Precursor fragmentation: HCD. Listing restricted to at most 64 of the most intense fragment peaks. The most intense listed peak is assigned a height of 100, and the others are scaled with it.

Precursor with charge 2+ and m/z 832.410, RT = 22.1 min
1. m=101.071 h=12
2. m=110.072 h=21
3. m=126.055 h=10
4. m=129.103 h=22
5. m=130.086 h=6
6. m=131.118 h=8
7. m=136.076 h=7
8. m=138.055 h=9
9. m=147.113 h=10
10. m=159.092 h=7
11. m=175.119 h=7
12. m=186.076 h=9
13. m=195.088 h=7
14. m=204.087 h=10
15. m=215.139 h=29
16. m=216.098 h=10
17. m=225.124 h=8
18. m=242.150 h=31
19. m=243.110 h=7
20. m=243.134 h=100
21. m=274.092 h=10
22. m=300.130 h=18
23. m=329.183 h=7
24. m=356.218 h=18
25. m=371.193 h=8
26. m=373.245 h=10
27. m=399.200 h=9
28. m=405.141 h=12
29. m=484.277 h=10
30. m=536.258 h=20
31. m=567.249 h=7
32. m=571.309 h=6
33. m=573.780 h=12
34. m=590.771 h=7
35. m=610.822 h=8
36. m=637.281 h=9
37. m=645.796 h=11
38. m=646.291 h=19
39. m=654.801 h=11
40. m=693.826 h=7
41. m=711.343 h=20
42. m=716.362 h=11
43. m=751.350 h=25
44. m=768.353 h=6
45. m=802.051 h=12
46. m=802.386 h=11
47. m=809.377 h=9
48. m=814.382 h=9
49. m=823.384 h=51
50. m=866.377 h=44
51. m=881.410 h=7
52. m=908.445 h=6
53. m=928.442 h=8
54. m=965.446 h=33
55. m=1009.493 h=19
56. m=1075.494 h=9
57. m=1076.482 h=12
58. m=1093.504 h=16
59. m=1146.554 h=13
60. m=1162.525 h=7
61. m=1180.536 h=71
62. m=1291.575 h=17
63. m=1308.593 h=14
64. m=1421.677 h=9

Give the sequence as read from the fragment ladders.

From precursor m/z 832.410 and charge 2+, the neutral mass comes to 1662.805 Da.

The y ions, taken from the C-terminus, build up from water plus a proton (19.018):
y2 243.110: +224.092 = perhaps H + S (order unknown)
y3 300.130: +57.020 = G
y4 399.200: +99.070 = V
y5 536.258: +137.058 = H
y7 751.350: +215.092 = perhaps N + T, or Q + S (order unknown)
y8 866.377: +115.027 = D
y9 965.446: +99.069 = V
y10 1093.504: +128.058 = Q
y11 1180.536: +87.032 = S
y12 1308.593: +128.057 = Q
Spacing between the final y ion and MH+: 355.22 = an unread stretch

Starting from a proton (1.007), the b series reads from the N-terminus:
b2 243.134: +242.127 = perhaps E + L/I, or K + N (order unknown)
b3 356.218: +113.084 = L/I
b4 484.277: +128.059 = Q
b5 571.309: +87.032 = S

The steps fix [gap 242.127]LQSQVD[gap 215.092]HVG[gap 224.092], where a mass stands for residues that they leave open. L is written for L/I.

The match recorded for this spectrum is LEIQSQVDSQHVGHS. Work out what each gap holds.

242.127: LE, 242.127 by calculation
215.092: SQ, 215.091 by calculation
224.092: HS, 224.091 by calculation
Total: 1662.796 Da calculated, 1662.805 Da from the precursor.

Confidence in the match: 0.99
Peak annotations: y2 (243.110); y3 (300.130); y4 (399.200); y5 (536.258); y7 (751.350); y8 (866.377); y9 (965.446); y10 (1093.504); y11 (1180.536); y11++ (590.771); y12 (1308.593); y12++ (654.801); b2 (243.134); b3 (356.218); b4 (484.277); b5 (571.309); y10-H2O (1075.494); y10-NH3 (1076.482); y11-H2O (1162.525); y12-NH3 (1291.575); y12-H2O++ (645.796); y12-NH3++ (646.291); b2-H2O (225.124); a2 (215.139); internal GH (195.088); internal QS (216.098); internal IQ (242.150); internal IQS (329.183); internal EIQ (371.193); immonium Q (101.071); immonium H (110.072)